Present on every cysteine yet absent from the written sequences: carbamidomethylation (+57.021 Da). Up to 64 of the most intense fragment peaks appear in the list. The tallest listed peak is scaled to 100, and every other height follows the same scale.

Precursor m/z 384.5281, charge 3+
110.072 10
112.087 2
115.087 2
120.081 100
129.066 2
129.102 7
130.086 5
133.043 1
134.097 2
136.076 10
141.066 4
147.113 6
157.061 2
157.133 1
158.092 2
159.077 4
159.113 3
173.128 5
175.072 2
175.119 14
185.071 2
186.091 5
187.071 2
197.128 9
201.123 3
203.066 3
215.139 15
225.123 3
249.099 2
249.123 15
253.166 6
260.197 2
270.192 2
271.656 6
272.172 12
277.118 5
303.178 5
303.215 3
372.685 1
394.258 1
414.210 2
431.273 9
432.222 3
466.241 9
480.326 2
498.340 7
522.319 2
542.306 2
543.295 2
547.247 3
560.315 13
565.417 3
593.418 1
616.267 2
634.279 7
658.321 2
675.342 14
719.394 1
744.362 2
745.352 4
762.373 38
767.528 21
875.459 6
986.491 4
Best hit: FELSDEQRK
Conf.: confident
Error: +0.5 ppm
Protein match: SFRICE_005006 (LOC118263913, A0A2H1VIK9)
Residues whose order the peaks leave open: F1-E2
Annotation:
112.087 → Imm-R-NH3
120.081 → Imm-F
129.102 → y1-H2O
130.086 → y1-NH3
147.113 → y1
173.128 → LS-CO internal
175.072 → SD-CO internal
201.123 → LS internal
203.066 → SD internal
249.123 → a2
271.656 → y4-H2O^2+
277.118 → b2
303.215 → y2
372.685 → y6-H2O^2+
414.210 → EQR internal
431.273 → y3
542.306 → y4-H2O
560.315 → y4
658.321 → y5-NH3
675.342 → y5
744.362 → y6-H2O
745.352 → y6-NH3
762.373 → y6
875.459 → y7
986.491 → y8-H2O

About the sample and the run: Organisms in this study: Spodoptera frugiperda and Trichoplusia ni. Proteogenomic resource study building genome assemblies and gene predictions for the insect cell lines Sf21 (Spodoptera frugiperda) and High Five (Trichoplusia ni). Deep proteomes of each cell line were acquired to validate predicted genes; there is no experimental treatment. Experimental condition: strain: Sf21; material: cells; extract: tryptic peptides, high pH reversed-phase prefractionated; method: MaxQuant Andromeda peak list, HCD FTMS. Proteins were cut into peptides with trypsin. These are deconvoluted peaks, so an ion of higher charge, the precursor included, can appear at its 1+ m/z.